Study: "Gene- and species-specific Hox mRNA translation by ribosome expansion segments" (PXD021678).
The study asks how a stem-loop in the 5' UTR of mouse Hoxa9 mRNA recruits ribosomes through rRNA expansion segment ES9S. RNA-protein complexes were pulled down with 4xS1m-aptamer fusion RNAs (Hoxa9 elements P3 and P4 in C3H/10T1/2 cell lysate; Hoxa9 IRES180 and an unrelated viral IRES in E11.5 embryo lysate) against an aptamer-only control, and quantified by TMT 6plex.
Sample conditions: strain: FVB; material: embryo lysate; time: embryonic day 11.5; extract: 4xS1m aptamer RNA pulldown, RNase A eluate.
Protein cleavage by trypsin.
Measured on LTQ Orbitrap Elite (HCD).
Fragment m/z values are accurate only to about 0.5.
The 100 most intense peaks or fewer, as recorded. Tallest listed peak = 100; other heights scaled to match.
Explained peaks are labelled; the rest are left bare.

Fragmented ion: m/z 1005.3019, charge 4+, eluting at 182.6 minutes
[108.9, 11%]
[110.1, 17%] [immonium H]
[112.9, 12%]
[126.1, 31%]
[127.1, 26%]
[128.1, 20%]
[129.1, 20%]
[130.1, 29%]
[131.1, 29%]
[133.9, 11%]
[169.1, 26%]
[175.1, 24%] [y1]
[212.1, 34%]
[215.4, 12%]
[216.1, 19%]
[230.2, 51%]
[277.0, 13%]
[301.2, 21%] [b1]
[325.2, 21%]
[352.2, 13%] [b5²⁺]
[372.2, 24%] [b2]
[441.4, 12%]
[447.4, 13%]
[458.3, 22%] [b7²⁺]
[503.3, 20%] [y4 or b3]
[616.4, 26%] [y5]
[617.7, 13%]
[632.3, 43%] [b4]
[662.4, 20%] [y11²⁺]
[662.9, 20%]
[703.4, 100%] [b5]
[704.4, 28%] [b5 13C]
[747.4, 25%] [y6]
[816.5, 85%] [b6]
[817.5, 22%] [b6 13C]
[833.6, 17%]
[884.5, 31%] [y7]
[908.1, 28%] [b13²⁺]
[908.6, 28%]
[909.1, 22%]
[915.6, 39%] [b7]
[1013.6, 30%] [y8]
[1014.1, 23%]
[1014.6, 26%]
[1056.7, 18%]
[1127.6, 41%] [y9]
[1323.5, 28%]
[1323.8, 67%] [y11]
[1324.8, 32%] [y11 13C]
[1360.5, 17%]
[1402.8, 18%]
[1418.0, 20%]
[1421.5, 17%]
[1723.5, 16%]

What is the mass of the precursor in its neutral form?
Neutral mass: 4017.178 Da; formula: (m/z − 1.00728) × 4.

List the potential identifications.
1. [+229.1629]-AAMEALVVEVSK[+229.1629]QPNIISQLDPVNEHMLNTIR (near certain, 99%)

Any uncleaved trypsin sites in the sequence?
Yes; the enzyme missed 1, after K12.

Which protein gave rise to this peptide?
ATP-dependent RNA helicase A (Dhx9, O70133), residues 1106 to 1137.

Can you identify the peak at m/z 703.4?
What appears at m/z 703.4 is b5, namely the first 5 residues (AAMEA), charge 1+.

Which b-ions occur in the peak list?
b1, b2, b4, b5, b6, b7 and b13.